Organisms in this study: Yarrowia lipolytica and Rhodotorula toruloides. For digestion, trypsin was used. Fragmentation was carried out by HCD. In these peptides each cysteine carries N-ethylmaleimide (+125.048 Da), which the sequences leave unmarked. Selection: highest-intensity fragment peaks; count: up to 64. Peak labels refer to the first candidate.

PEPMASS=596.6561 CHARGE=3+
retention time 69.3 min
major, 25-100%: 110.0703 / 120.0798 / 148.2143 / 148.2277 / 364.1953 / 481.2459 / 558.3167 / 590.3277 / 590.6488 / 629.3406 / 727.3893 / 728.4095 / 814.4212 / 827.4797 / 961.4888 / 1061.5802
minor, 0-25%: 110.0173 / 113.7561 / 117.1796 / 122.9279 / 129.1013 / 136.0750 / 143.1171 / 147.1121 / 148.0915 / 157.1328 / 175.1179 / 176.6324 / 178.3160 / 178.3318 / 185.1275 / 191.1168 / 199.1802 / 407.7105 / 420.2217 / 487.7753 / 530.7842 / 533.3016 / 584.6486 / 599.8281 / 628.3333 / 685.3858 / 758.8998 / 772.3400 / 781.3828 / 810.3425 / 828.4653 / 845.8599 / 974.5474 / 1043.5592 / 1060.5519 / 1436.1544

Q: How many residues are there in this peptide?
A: 16 residues.

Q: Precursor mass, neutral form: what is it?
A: 1786.946 Da, which is the difference m/z − 1.00728 multiplied by 3.

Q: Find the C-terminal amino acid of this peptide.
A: The residue is arginine (R).

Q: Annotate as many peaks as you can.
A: 175.1179 [y1], 420.2217 [y4], 533.3016 [y5], 590.3277 [y6], 727.3893 [y7], 364.1953 [y7^2+], 814.4212 [y8], 407.7105 [y8^2+], 961.4888 [y9], 481.2459 [y9^2+], 1060.5519 [y10], 530.7842 [y10^2+], 685.3858 [y13^2+], 558.3167 [y15^3+], 629.3406 [b5], 728.4095 [b6], 827.4797 [b7], 974.5474 [b8], 487.7753 [b8^2+], 1061.5802 [b9], 599.8281 [b10^2+], 628.3333 [b11^2+], 828.4653 [y15-17^2+], 1043.5592 [b9-18], 590.6488 [prec-18^3+], 110.0703 [H immonium], 120.0798 [F immonium]

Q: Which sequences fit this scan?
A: DRFPLVVFSHGLSGTR
Chance of being right: 99%